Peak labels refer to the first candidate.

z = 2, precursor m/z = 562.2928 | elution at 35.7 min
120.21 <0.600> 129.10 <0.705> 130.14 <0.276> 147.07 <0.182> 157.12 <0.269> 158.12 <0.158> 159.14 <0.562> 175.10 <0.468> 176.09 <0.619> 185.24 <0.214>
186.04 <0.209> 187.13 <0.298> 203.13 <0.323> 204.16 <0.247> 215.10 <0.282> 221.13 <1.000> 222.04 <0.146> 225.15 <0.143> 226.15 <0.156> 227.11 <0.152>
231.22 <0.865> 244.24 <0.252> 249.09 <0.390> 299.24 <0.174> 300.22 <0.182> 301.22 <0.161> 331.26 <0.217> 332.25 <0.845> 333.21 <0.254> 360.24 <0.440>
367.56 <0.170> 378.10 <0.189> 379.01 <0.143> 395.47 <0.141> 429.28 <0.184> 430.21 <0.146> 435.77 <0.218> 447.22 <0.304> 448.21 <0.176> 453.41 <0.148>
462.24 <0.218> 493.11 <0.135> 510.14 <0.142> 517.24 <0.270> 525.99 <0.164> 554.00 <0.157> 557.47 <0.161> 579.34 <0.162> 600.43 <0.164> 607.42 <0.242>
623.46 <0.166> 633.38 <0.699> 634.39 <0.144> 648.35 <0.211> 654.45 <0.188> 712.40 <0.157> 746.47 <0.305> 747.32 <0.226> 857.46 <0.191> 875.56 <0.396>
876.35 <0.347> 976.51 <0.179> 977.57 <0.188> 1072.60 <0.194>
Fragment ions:
mz,ion
129.10,y1-H2O
147.07,y1
159.14,imm W
187.13,y2-NH3
204.16,y2
221.13,a2
231.22,b2-H2O
249.09,b2
332.25,y3
360.24,b3-H2O
378.10,b3
429.28,y4-H2O or y7-H2O++
447.22,y4
633.38,y5
634.39,y5 M+1
746.47,y6
857.46,y7-H2O
875.56,y7
976.51,y8
977.57,b8
Call: FTEIWDKGK
How sure: confident
Other candidates: -
Elemental formula: C53H78N12O15
Calculated monoisotopic mass: 1122.5710 Da
Precursor mass error: +0.1 ppm
Explained intensity: 46%
Backbone bonds with an ion: 8 of 8
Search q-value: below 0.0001
Protein: MaoC-like dehydratase (MSMEI_5782, I7FLM5)
Location: 110-118
Organism: Mycolicibacterium smegmatis
Observed mass: 1122.571 Da
Residues whose order the peaks leave open: none

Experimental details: Source species: Mycolicibacterium smegmatis. The sample: material: whole cells; medium: Middlebrook 7H9; time: mid-exponential phase (OD600 0.8); genotype: wild type. Enzyme: trypsin. Note that the instrument was Orbitrap Fusion. The fragment scans are low resolution (about ±0.5 m/z).